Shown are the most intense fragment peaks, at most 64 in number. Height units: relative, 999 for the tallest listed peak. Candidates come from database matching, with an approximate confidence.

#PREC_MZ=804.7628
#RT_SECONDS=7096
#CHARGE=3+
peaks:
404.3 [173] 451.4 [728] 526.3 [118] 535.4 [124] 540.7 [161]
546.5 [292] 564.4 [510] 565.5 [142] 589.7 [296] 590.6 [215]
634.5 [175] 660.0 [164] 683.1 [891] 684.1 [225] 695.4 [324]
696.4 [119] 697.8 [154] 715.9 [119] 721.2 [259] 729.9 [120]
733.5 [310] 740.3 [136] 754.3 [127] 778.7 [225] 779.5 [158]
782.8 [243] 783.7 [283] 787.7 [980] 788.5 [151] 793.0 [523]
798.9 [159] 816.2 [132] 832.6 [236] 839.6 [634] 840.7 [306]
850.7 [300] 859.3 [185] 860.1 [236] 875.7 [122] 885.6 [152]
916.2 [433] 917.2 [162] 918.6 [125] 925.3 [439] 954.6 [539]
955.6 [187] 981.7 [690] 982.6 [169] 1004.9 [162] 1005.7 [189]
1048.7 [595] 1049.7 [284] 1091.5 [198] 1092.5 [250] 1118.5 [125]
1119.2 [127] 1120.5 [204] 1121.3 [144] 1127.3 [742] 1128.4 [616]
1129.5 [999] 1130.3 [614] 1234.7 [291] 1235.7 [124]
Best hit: [TMTpro]-VMVVVTDGESHDGSMLK[TMTpro]
P(correct): 99%
Mods: a TMTpro tag on the N-terminus and a TMTpro tag on K17 | Elemental formula: C91[13C]14H176N22[15N]4O33S2 | Theoretical neutral mass: 2411.2686 Da | Error: -0.8 ppm | Explained intensity: 58% | Protein's organism: Homo sapiens | Order not fixed by the main ion series: G8-E9
Matched peaks:
* 451.4 = y1 +K[TMTpro]
* 564.4 = y2 +L
* 695.4 = y3 +M
* 839.6 = y5 +GS
* 954.6 = y6 +D
* 1091.5 = y7 +H
* 589.7 = y8^2 +S
* 683.1 = y10^2 +GE
* 740.3 = y11^2 +D
* 1004.9 = y16^2
* 404.3 = b1 +[TMTpro]-V
* 535.4 = b2 +M
* 634.5 = b3 +V
* 733.5 = b4 +V
* 832.6 = b5 +V
* 1048.7 = b7 +TD
* 1234.7 = b9 +GE
* 729.9 = b11^2 +SH
* 787.7 = b12^2 +D
* 816.2 = b13^2 +G
* 925.3 = b15^2 +SM
* 981.7 = b16^2 +L
* 721.2 = b11-H2O^2
* 778.7 = b12-H2O^2
* 850.7 = b14-H2O^2
* 916.2 = b15-H2O^2
* 546.5 = y7^2 or y2-H2O
* 798.9 = prec-H2O^3
* 565.5 = y2 M+1
* 696.4 = y3 M+1
* 955.6 = y6 M+1
* 1049.7 = b7 M+1
* 1235.7 = b9 M+1

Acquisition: In terms of species, the sample is from Homo sapiens. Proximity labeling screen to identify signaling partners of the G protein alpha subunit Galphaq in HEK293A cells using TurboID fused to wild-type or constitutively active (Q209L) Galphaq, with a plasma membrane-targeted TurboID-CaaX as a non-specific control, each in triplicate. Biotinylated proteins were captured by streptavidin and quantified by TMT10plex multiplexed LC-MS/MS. Experimental condition: strain: HEK293A; material: cells; extract: streptavidin pulldown of biotinylated proteins; multiplexed conditions: Galphaq(Q209L)-TurboID, Galphaq(wild type)-TurboID, TurboID-CaaX control. Peptides were generated by digestion with trypsin. Instrument: Orbitrap Fusion (fragmentation by CID). Expect fragment mass errors of up to 0.5 m/z.